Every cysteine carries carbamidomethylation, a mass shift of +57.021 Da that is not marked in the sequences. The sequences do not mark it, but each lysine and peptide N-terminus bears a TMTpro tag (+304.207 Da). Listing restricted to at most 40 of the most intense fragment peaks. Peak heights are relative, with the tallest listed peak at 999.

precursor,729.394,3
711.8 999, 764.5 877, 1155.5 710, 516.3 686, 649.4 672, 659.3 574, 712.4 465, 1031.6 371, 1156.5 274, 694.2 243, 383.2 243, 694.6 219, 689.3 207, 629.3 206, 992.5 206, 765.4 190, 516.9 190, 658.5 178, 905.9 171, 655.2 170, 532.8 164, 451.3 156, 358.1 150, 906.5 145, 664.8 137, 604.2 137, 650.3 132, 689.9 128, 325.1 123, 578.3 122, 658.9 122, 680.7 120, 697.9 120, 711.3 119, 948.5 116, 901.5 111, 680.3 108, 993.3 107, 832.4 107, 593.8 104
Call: DDILACYPGIDPTK 90%
Chemical formula: C85[13C]14H158N18[15N]4O30S | Calculated mass: 2185.1586 Da | Share of listed intensity explained: 56% | Bond coverage: 7 of 13 | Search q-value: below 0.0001 | Protein match: D-inositol 3-phosphate glycosyltransferase (KY5_7367, A0A291QLR5) | Position in protein: 169-182 | Organism: Streptomyces formicae | Measured neutral mass: 2185.160 Da | Stretches of unproven order: D1-A5, P8-G9, P12-T13
Annotation: b10^2+ = 711.8, y4 = 764.5, b7 = 1155.5, y7^2+ = 516.3, y3 = 649.4, y7 = 1031.6, b7 isotope = 1156.5, b6 = 992.5, y4 isotope = 765.4, b9^2+ = 655.2, y1 = 451.3, y3 isotope = 650.3, b7^2+ = 578.3, b6 isotope = 993.3, b5 = 832.4

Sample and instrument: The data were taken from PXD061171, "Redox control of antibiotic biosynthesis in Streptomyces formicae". Species of origin: Streptomyces formicae. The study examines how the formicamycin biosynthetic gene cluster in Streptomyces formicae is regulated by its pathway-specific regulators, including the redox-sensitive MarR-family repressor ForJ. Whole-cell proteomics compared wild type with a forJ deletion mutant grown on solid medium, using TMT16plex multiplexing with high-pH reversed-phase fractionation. For digestion, trypsin was used. Tandem mass spectra were obtained on Orbitrap Eclipse by means of CID fragmentation. Expect fragment mass errors of up to 0.5 m/z.